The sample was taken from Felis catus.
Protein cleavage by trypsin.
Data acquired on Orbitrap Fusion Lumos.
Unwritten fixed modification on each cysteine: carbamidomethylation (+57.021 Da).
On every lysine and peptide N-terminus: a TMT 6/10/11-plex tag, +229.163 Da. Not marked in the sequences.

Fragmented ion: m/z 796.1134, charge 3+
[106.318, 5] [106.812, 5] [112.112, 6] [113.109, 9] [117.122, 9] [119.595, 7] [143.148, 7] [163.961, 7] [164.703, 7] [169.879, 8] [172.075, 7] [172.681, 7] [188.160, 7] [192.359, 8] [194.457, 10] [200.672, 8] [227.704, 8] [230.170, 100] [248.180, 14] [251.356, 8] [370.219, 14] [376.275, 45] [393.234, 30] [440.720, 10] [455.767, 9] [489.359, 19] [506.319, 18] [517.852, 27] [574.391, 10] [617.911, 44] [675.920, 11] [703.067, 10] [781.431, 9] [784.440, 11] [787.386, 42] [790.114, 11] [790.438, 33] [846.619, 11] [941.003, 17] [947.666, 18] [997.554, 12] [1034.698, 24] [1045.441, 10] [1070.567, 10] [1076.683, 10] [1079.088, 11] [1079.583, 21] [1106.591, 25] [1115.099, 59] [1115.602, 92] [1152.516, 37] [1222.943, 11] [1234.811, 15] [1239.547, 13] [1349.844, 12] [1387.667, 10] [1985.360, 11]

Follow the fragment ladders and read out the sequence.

The precursor ion (m/z 796.1134, charge 3+) has a neutral mass of 2385.318 Da.

y series, read from the C-terminus, beginning at water plus a proton (19.018):
y1 376.275: +357.257 = K(+229.16)
y2 489.359: +113.084 = L/I
y3 846.619: +357.260 = K(+229.16)
y4 947.666: +101.047 = T
y5 1034.698: +87.032 = S
y7 1234.811: +200.113 = a gap that fits L/I + S, or T + V (order open)
y8 1349.844: +115.033 = D
End of the y ladder to MH+: 1036.48 = an unassigned stretch

b ions read from the N-terminal end; the starting point is a proton (1.007):
b1 393.234: +392.227 = Y with the terminal +229.16
b2 506.319: +113.085 = L/I
b? 1152.516: +646.197 = an unassigned stretch
b? 1239.547: +87.031 = S

Across the two ladders, b 506.319 to the complement of y 1349.844: 531.17 = an unassigned stretch
Across the two ladders, b 1239.547 to the complement of y 1034.698: 113.09 = L/I

Result: YL[gap 531.17]DSLSTKLK, incomplete where a mass is shown. I and L are not distinguished.

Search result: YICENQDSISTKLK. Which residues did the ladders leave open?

531.17 = C(+57.02)ENQ (calculated 531.175)
Peptide mass: 2385.318 Da (calculated).

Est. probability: 0.99
Explained peaks:
- whole tag, 230.170
- y1+, 376.275
- b1+, 393.234
- y2+, 489.359
- b2+, 506.319
- y5++, 517.852
- y6++, 574.391
- y7++, 617.911
- precursor-H2O+++, 790.114
- precursor-NH3+++, 790.438
- y3+, 846.619
- y12++, 941.003
- y4+, 947.666
- y13++, 997.554
- y5+, 1034.698
- b7+, 1152.516
- y7+, 1234.811
- b8+, 1239.547
- y8+, 1349.844